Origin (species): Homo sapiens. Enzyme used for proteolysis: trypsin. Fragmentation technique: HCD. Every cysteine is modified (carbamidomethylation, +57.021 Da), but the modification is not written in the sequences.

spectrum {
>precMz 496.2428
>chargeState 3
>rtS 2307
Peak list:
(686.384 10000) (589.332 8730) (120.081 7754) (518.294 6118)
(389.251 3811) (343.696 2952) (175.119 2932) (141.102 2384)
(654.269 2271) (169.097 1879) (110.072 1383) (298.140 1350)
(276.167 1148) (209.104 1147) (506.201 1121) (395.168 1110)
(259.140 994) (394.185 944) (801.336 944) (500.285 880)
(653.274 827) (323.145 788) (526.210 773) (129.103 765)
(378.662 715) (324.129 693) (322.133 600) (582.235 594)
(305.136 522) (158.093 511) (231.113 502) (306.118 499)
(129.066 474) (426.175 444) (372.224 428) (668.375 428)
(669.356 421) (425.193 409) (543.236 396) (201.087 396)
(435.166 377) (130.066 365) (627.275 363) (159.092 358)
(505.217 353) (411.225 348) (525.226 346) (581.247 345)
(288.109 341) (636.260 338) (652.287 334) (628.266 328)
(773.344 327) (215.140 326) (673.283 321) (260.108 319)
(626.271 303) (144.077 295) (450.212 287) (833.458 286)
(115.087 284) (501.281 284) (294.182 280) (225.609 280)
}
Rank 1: GQHAMQ(+0.98)FPAELTR 65%; GQ(+0.98)HAMQFPAELTR 30%
Localization is not certain.
Species: Homo sapiens | Precursor neutral mass: 1485.707 Da
Ion assignments, taking the likeliest candidate:
110.072,imm(H)
120.081,imm(F)
141.102,internal-PA-CO
158.093,a(2)+
169.097,internal-PA
175.119,y(1)+
201.087,internal-AE
209.104,internal-HA
215.140,internal-LT
259.140,y(2)-NH3+
276.167,y(2)+
298.140,internal-PAE
305.136,b(3)-H2O+
306.118,b(3)-NH3+
323.145,b(3)+
343.696,y(6)++
372.224,y(3)-NH3+
389.251,y(3)+
394.185,b(4)+
411.225,internal-PAEL
500.285,y(4)-H2O+
518.294,y(4)+
525.226,b(5)+
589.332,y(5)+
626.271,a(6)+
636.260,b(6)-H2O+
654.269,b(6)+
668.375,y(6)-H2O+
669.356,y(6)-NH3+
686.384,y(6)+
773.344,a(7)+
801.336,b(7)+
833.458,y(7)+